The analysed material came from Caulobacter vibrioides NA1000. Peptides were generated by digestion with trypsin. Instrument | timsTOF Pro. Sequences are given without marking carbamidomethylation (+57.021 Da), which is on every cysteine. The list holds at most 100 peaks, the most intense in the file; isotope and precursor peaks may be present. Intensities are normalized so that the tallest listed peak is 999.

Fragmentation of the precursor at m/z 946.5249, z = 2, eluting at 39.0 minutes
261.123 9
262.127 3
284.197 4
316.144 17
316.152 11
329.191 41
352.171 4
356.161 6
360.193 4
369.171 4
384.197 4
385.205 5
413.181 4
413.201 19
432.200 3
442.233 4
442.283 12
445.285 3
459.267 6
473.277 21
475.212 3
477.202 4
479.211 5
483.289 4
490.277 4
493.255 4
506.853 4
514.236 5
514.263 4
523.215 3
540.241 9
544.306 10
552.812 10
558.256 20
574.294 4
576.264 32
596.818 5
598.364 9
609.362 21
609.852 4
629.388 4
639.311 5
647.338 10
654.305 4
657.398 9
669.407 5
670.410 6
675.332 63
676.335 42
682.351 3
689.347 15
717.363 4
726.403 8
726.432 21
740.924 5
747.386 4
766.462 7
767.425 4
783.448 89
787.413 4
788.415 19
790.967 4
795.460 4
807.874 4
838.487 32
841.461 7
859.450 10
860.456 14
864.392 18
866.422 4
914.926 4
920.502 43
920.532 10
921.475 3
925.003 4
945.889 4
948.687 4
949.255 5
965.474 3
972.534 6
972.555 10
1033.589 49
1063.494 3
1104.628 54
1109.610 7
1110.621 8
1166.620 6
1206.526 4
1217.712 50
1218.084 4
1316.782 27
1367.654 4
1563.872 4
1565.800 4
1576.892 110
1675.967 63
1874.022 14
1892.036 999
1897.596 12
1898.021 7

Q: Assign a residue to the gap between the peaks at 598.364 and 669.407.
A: The match is alanine (A): gap 71.043, residue mass 71.037.

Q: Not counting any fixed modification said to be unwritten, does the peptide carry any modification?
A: Negative.

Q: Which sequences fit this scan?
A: {"TDVPYVIALHGGAGVIPGR": "99%"}

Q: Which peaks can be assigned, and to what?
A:
ion	m/z
y3	329.191
y4	442.283
y6	598.364
y7	669.407
y8	726.432
y9	783.448
y10	920.502
y11	1033.589
y12	1104.628
y12++	552.812
y13	1217.712
y13++	609.362
y14	1316.782
y16	1576.892
y17	1675.967
y17++	838.487
b3	316.152
b4	413.201
b5	576.264
b6	675.332
b7	788.415
b8	859.450
b9	972.555
b10	1109.610
b11	1166.620
b16	1563.872
y12-NH3++	544.306
b5-H2O	558.256
b8-H2O	841.461
a4	385.205
a6	647.338
p	1892.036
internal-PY	261.123
internal-VIA	284.197
internal-VPY	360.193
internal-PYVI	473.277
internal-PYVIAL	657.398
internal-PY M+1	262.127
b6 M+1	676.335
b10 M+1	1110.621

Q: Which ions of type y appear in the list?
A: y3, y4, y6, y7, y8, y9, y10, y11, y12, y13, y14, y16 and y17.

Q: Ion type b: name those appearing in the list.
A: b3, b4, b5, b6, b7, b8, b9, b10, b11 and b16.

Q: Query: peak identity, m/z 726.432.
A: m/z 726.432: y8, the last 8 residues (GAGVIPGR), charge 1+.

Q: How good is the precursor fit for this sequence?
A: The m/z should be 946.5231 in theory, so the error is +1.9 ppm.